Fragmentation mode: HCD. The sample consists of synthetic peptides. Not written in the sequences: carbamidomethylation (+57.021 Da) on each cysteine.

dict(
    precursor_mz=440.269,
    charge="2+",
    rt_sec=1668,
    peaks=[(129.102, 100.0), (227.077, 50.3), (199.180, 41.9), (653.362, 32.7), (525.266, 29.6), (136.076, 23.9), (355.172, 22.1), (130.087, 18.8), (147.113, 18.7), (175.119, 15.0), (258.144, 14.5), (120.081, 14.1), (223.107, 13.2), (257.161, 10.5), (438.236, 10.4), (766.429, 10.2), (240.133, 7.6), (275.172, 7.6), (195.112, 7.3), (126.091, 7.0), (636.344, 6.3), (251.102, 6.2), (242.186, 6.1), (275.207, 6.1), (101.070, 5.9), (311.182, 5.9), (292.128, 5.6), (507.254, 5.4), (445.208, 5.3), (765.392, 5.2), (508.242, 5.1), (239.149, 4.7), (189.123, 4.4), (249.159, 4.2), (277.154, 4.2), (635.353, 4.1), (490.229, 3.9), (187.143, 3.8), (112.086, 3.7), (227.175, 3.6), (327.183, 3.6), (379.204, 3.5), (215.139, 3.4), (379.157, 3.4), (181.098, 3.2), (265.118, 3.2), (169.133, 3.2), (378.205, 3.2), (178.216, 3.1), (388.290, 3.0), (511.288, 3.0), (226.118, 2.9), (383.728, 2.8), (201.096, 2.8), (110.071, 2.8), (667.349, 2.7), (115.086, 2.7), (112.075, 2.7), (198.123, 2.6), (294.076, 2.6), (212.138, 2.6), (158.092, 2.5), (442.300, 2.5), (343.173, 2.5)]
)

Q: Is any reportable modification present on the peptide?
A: No, nothing to report.

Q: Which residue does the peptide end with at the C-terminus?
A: Lysine, symbol K.

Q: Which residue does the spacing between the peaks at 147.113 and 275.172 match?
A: The separation is 128.059, consistent with glutamine (Q) at residue mass 128.059.

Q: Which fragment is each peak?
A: 147.113 y1+, 275.172 y2+, 438.236 y3+, 525.266 y4+, 653.362 y5+, 327.183 y5++, 383.728 y6++, 227.175 b2+, 442.300 b4+, 129.102 y1-H2O+, 130.087 y1-NH3+, 257.161 y2-H2O+, 258.144 y2-NH3+, 507.254 y4-H2O+, 508.242 y4-NH3+, 635.353 y5-H2O+, 199.180 a2+, 101.070 immonium Q, 136.076 immonium Y

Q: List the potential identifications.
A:
#1 LIKSYQK | 99%

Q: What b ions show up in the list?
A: b2 and b4.